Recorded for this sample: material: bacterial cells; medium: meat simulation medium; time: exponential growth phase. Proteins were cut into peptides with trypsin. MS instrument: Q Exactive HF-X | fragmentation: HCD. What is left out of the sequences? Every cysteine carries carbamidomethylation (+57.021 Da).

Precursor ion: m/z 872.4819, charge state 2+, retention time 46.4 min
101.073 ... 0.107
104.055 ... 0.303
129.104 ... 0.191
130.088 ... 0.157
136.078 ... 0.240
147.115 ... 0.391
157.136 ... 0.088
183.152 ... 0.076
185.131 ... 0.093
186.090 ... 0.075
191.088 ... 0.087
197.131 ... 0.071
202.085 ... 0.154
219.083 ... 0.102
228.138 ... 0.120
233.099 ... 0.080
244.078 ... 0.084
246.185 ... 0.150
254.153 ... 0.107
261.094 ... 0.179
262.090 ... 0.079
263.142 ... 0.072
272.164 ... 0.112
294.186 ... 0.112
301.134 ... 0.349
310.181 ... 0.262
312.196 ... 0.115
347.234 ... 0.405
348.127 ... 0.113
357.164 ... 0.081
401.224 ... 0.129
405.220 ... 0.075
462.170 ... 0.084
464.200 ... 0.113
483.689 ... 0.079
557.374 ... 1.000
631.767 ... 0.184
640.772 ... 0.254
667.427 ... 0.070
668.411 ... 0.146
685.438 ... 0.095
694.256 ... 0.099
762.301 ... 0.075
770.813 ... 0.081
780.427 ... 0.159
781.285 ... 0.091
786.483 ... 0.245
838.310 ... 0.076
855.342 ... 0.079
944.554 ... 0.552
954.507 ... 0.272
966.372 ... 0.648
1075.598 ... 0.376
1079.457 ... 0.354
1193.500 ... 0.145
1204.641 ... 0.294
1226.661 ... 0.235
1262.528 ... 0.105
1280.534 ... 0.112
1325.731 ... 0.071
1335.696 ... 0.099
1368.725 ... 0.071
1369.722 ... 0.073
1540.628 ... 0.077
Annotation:
147.115 y1
310.181 y2
954.507 y8
1226.661 y11
1325.731 y12
780.427 y14²⁺
185.131 b2
272.164 b3
129.104 y1-H2O
130.088 y1-NH3
254.153 b3-H2O
401.224 b4-H2O
157.136 a2
136.078 immonium Y
Potential peptides:
#1 ALSFVGSKPVGEYVYK | high
#2 AISFVGSKPVGEYVYK | very low
The sequence fits with Ile and with Leu.
Molecular formula: C83H126N18O23 | Calculated monoisotopic mass: 1742.9243 Da | Precursor error: +14.3 ppm | Matched intensity: 22% | Cleavages seen: 7 of 15 | Residues the ladder does not order: A1-L2, G6-K8, P9-V14
Looks chimeric with: YHYDDSGQINSMEMASTQPITVK (3+), giving y2 246.185, b2 301.134, y3 347.234, b3 464.200, y5 557.374, y6 685.438, b5 694.256, b6 781.285, y7 786.483, b7 838.310, y9 944.554, b8 966.372, y10 1075.598, b9 1079.457, b10 1193.500, y11 1204.641, b11 1280.534, b13 1540.628